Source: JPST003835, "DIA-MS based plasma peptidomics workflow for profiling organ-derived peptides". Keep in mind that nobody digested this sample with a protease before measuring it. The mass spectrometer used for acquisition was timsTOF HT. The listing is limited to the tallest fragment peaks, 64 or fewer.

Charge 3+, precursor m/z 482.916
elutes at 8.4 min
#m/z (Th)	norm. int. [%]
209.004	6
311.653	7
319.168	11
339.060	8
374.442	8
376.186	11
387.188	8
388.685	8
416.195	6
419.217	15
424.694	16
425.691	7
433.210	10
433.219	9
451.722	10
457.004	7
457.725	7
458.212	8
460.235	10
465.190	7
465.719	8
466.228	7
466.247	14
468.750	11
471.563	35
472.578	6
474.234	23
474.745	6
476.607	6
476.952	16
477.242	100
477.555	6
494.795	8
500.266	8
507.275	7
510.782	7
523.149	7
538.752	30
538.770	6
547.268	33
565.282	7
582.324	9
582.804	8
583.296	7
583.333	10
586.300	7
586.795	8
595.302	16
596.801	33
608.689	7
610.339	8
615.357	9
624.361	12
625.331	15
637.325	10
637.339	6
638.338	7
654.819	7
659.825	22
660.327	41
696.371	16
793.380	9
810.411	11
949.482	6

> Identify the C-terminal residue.
H, histidine.

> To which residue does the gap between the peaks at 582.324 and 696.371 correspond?
The gap equals 114.047 and corresponds to asparagine (N), which has a residue mass of 114.043.

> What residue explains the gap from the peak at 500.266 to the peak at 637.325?
The gap comes to 137.059. The residue that fits is histidine (H), residue mass 137.059.

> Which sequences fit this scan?
* KEEIHNNVEVVH, 99%

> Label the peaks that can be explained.
b5^2 319.168; b6^2 376.186; b3 387.188; b7-NH3^2 424.694; b7^2 433.210; y8-NH3^2 465.719; y8^2 474.234; prec-NH3^3 477.242; b4 500.266; b9-NH3^2 538.752; b9^2 547.268; y5 582.324; y10-H2O^2 586.300; y10-NH3^2 586.795; y10^2 595.302; b10^2 596.801; b5 637.325; y11^2 659.825; y6 696.371; y7-NH3 793.380; y7 810.411

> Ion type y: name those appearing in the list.
y5, y6, y7, y8, y10 and y11.